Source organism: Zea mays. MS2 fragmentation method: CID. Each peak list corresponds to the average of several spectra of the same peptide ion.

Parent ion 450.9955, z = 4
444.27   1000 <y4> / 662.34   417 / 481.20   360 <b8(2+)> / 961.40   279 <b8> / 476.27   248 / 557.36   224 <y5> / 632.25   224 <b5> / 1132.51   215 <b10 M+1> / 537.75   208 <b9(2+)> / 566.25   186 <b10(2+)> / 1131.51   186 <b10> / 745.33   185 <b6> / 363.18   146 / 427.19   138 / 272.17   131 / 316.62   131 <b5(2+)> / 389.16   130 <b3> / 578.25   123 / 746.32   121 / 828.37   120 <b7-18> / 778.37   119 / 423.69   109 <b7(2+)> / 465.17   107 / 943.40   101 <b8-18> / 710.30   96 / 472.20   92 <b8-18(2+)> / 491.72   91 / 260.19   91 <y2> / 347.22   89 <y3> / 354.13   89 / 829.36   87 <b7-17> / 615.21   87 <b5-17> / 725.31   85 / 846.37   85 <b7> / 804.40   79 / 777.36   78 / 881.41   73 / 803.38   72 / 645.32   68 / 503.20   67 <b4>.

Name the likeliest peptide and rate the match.
NHHNELTDLGIIPSLK (confidence 99%)